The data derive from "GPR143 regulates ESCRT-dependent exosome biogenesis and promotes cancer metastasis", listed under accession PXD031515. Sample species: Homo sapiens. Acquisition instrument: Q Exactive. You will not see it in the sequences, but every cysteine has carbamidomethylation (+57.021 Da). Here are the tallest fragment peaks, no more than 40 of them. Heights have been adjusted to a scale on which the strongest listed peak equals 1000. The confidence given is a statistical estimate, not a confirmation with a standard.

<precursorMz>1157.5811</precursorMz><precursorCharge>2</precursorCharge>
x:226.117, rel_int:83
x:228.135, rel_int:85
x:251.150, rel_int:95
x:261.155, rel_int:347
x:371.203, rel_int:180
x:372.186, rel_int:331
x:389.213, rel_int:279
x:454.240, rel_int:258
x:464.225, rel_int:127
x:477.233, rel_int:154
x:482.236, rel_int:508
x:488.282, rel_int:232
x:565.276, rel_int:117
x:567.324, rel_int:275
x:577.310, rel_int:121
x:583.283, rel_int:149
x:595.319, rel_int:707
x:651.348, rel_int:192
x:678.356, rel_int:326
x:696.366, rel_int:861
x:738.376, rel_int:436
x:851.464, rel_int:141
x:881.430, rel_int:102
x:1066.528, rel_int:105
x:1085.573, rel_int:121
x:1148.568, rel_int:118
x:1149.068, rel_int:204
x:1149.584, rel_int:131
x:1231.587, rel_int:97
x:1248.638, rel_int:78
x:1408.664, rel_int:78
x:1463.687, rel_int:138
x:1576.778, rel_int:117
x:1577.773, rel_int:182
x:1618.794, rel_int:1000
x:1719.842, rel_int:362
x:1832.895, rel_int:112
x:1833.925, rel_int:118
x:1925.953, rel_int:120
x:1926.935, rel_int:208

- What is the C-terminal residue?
  That is lysine (K).

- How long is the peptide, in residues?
  It has 20 residues.

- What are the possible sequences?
  LSGSHLTPLCYSFISYVQNK
Match confidence: confident, 99%

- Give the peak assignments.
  {"261.155": "y(2) +NK", "389.213": "y(3) +Q", "488.282": "y(4) +V", "651.348": "y(5) +Y", "738.376": "y(6) +S", "851.464": "y(7) +I", "1085.573": "y(9) +SF", "1248.638": "y(10) +Y", "1408.664": "y(11) +C", "1618.794": "y(13) +PL", "1719.842": "y(14) +T", "1832.895": "y(15) +L", "482.236": "b(5)", "595.319": "b(6) +L", "696.366": "b(7) +T", "1066.528": "b(10) +PLC", "1463.687": "b(13) +YSF", "1576.778": "b(14) +I", "1925.953": "b(17) +SYV", "371.203": "y(3)-H2O", "372.186": "y(3)-NH3", "1231.587": "y(10)-NH3", "464.225": "b(5)-H2O", "577.310": "b(6)-H2O", "678.356": "b(7)-H2O", "454.240": "a(5)", "567.324": "a(6)", "1148.568": "precursor-H2O 2+", "1149.068": "precursor-NH3 2+", "228.135": "internal VQ", "251.150": "internal HL", "1149.584": "precursor-NH3 2+ M+1", "1577.773": "b(14) M+1", "1833.925": "y(15) M+1", "1926.935": "b(17) M+1"}

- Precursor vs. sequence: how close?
  Since the calculated m/z is 1157.5805, the error works out to +0.6 ppm.

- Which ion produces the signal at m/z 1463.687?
  For m/z 1463.687, the assignment is b(13): the first 13 residues (LSGSHLTPLCYSF), charge 1+.